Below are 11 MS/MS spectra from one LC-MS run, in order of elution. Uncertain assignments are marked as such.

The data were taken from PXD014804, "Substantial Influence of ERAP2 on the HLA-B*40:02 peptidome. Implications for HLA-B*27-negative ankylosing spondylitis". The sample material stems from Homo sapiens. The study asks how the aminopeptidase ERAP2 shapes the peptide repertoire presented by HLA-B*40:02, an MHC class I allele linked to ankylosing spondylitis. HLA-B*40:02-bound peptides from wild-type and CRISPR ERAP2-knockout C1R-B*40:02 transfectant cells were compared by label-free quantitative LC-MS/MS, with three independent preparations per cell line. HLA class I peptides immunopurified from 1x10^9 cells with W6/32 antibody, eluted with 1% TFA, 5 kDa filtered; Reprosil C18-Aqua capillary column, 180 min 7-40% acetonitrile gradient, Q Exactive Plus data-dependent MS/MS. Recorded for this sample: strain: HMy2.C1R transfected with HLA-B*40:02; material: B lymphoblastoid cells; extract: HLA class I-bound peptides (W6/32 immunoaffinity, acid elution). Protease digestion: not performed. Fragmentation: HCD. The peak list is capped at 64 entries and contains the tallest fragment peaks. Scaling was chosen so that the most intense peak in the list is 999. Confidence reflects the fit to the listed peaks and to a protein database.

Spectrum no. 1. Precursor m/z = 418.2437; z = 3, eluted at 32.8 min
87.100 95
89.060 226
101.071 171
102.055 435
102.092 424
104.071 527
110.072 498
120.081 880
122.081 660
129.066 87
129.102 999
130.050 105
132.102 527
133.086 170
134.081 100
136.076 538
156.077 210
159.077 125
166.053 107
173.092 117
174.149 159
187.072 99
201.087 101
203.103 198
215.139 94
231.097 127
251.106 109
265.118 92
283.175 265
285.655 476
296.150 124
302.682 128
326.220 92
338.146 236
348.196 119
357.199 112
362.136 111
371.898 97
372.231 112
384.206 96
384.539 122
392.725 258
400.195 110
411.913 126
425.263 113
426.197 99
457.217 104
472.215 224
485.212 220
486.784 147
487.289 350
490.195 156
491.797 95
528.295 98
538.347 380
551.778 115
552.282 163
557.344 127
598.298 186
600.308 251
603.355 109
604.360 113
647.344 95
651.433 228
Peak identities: no ion series assigned
Shortlist: unidentified

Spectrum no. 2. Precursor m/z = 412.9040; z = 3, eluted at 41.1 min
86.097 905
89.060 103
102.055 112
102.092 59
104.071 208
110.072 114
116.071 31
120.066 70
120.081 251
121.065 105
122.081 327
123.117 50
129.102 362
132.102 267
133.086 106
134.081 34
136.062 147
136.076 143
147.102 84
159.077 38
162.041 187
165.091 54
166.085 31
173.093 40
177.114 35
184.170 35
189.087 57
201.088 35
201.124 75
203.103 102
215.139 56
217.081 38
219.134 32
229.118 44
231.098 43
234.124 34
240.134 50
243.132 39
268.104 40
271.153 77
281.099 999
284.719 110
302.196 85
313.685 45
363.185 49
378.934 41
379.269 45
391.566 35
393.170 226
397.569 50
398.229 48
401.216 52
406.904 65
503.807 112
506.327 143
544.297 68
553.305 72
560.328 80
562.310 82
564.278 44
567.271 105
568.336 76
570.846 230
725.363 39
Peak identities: 86.097 imm(L/I), 132.102 y1+, 120.081 imm(F), 102.055 imm(E), 503.807 y8++, 203.103 a2+, 201.124 y2-H2O+, 553.305 b9++, 544.297 b9-H2O++, 406.904 prec-H2O+++, 231.098 b2+, 219.134 y2+
Shortlist:
#1 TEKRFLKDSL, likely

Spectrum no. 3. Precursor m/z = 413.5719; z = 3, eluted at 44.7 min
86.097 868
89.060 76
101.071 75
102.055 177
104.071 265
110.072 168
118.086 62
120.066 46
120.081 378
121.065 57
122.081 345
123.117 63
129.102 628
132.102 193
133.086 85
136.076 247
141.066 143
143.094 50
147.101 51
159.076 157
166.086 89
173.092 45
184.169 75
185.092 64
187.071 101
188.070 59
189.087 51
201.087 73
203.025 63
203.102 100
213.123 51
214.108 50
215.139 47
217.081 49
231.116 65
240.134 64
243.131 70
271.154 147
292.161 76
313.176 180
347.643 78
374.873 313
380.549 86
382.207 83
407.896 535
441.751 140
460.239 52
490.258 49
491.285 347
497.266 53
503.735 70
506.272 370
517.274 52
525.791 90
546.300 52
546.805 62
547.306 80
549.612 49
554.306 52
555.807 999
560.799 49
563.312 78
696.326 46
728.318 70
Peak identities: 555.807 y9++, 86.097 imm(L/I), 407.896 prec-NH3+++, 120.081 imm(F), 491.285 y8++, 132.102 y1+, 313.176 y5++, 102.055 imm(E), 441.751 y7++, 547.306 y9-H2O++ iso1, 240.134 b2-H2O+, 546.805 y9-H2O++, 121.065 b2-NH3++, 554.306 y4+, 490.258 b8++
Shortlist:
#1 KEVTRAFM[Oxidation]KI, probable
Bond coverage: 7 of 9
Residues the ladder does not order: T4-R5, F7-M8

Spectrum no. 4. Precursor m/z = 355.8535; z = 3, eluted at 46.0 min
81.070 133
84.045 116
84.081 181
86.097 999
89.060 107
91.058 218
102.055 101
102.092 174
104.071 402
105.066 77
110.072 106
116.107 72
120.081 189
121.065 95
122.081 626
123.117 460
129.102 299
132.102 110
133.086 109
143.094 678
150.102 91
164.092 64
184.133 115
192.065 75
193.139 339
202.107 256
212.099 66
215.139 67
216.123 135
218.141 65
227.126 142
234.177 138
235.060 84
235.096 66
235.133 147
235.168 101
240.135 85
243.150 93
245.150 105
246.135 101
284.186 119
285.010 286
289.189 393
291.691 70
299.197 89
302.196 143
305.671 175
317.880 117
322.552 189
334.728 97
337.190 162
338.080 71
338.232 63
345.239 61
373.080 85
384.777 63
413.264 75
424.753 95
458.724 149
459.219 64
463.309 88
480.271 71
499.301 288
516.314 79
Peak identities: no ion series assigned
Shortlist: no confident match

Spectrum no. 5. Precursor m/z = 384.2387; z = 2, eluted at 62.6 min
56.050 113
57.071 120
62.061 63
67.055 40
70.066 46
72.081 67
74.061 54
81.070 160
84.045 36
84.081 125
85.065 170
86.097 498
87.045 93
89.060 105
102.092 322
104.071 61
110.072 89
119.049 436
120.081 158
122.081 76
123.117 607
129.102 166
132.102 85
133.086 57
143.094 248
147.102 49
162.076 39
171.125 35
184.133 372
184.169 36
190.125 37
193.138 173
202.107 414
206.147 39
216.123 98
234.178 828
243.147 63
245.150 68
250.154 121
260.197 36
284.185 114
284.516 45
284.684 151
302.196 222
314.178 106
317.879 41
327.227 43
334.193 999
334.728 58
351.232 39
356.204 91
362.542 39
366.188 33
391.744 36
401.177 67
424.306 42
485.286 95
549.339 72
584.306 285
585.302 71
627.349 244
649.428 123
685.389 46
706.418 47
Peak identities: no ion series assigned
Shortlist: no peptide assigned

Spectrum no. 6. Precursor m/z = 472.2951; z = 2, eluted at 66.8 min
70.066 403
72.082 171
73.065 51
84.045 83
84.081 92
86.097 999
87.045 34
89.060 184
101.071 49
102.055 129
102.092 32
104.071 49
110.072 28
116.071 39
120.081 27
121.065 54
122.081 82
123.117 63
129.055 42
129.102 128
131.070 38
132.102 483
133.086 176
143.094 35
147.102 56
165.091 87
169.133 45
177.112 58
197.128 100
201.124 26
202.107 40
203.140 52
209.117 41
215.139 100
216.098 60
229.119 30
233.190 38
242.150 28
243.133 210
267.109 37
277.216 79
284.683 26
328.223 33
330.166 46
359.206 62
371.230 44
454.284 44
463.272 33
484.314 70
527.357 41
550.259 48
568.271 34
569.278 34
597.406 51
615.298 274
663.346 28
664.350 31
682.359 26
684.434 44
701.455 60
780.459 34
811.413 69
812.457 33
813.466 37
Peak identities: 86.097 imm(L/I), 132.102 y1+, 243.133 b2+, 102.055 imm(E), 215.139 a2+, 84.081 imm(K-NH3), 84.045 imm(E-H2O), 484.314 b4+, 701.455 y6+, 597.406 b5+, 101.071 imm(Q), 330.166 y3-NH3+, 371.230 b3+, 684.434 b6+, 813.466 y7-NH3+, 242.150 y2-H2O+
Shortlist:
#1 LEKLISQI, likely
#2 LEKIISQL, unlikely
I/L variants: identical fragment masses.

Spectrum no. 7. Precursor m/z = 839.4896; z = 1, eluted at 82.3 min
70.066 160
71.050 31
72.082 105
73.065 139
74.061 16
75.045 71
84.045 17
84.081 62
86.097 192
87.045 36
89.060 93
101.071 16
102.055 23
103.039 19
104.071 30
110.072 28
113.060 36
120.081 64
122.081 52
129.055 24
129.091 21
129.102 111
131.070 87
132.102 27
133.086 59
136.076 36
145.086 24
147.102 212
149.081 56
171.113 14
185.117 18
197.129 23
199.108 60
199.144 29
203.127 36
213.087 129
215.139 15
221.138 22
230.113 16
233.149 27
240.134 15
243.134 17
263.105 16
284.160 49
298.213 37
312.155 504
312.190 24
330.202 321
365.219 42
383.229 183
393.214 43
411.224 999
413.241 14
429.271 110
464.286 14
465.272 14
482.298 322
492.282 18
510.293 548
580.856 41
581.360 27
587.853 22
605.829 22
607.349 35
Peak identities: 411.224 b4+, 510.293 b5+, 312.155 b3+, 482.298 a5+, 330.202 y3+, 86.097 imm(L/I), 383.229 a4+, 70.066 imm(P), 213.087 b2+, 429.271 y4+, 72.082 imm(V), 199.108 int PT, 284.160 a3+, 393.214 b4-H2O+, 298.213 int VVV, 607.349 b6+, 199.144 int VV, 132.102 y1+, 233.149 y2+, 312.190 y3-H2O+, 197.129 int VP, 492.282 b5-H2O+, 74.061 imm(T), 215.139 y2-H2O+, 413.241 int DVVV, 171.113 int PT-CO
Shortlist:
#1 PDVVVPTL, probable
Bond coverage: 6 of 7
Organism: Homo sapiens
Residues the ladder does not order: P1-D2

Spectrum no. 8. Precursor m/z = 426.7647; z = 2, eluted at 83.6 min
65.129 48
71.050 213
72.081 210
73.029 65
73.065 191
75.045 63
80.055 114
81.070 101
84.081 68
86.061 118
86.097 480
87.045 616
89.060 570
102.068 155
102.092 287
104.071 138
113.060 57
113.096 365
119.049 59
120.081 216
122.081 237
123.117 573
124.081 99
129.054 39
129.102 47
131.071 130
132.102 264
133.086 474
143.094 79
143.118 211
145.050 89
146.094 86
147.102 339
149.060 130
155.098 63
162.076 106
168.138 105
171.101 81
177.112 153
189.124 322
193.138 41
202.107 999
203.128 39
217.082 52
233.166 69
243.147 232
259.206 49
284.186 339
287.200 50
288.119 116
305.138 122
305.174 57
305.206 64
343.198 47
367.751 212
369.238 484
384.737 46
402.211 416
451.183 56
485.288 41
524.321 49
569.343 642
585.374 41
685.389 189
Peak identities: no ion series assigned
Shortlist: unknown

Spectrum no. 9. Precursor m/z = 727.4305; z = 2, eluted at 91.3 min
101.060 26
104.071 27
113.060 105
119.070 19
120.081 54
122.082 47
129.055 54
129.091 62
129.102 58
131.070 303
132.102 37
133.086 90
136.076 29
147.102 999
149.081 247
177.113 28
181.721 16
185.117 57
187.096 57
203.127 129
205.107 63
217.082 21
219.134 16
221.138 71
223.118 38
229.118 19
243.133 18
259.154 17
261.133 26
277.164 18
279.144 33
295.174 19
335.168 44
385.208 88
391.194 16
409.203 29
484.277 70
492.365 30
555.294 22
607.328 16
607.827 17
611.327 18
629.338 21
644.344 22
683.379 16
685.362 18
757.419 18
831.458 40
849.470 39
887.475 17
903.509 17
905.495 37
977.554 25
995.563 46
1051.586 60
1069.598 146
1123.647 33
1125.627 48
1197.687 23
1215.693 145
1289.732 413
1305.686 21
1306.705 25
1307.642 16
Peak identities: no ion series assigned
Shortlist: unidentified

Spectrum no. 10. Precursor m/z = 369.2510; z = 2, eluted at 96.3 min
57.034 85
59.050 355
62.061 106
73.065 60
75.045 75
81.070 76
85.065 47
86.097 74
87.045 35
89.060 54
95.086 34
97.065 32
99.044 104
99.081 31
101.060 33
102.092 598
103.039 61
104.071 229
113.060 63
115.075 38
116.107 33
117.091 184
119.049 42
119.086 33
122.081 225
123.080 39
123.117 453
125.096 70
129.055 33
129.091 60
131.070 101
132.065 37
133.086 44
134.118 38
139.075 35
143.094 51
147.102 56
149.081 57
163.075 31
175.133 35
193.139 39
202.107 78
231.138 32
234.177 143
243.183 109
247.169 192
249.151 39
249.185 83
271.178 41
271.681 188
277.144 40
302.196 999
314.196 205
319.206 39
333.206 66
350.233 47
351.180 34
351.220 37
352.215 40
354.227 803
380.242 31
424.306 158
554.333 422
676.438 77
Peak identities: no ion series assigned
Shortlist: unidentified

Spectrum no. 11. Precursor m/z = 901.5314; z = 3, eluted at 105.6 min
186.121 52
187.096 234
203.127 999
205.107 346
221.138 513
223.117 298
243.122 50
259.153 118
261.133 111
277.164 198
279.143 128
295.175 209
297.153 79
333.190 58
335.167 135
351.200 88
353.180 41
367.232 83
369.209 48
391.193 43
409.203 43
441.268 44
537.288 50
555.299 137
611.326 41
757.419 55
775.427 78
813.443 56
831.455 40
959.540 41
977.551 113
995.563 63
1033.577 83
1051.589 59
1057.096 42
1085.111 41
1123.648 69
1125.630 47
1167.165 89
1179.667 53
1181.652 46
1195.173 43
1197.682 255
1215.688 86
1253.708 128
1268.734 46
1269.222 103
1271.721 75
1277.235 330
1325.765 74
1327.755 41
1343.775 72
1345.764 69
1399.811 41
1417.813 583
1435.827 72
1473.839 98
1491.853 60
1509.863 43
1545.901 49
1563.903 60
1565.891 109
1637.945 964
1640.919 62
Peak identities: no ion series assigned
Shortlist: no reliable match